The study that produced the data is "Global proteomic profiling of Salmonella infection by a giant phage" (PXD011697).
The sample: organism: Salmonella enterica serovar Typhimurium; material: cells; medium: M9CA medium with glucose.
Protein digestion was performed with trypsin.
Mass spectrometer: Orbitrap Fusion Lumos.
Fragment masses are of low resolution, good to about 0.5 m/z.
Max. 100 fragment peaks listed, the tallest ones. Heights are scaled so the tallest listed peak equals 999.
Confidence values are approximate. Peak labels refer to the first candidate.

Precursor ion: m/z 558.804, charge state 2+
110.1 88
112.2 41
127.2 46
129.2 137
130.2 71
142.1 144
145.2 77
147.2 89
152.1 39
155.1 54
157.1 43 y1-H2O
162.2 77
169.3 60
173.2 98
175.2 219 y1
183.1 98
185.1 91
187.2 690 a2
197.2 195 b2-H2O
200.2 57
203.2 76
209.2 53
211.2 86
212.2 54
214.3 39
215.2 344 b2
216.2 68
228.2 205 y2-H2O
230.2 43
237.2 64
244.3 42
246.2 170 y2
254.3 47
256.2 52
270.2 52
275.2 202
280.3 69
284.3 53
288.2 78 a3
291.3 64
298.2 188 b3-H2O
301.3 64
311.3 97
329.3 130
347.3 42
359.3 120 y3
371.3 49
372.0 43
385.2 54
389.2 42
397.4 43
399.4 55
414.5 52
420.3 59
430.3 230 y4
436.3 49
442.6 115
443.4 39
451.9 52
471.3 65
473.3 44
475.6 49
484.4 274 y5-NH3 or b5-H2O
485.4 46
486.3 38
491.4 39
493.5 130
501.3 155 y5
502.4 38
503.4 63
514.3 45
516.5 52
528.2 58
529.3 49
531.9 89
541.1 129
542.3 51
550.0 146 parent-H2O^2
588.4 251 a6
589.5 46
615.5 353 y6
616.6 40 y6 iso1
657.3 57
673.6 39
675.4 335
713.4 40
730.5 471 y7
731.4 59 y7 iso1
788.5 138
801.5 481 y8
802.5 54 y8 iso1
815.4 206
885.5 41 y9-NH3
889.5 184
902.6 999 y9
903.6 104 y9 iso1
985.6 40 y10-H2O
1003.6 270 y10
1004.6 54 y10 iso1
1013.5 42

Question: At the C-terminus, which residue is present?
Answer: Arginine [R].

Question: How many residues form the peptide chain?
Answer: The peptide is 11 residues long.

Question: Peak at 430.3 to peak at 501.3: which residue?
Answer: The spacing of 71.0 matches alanine (A), whose residue mass is 71.0.

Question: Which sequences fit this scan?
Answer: ITTADNAAIAR
Confidence in the match: 99%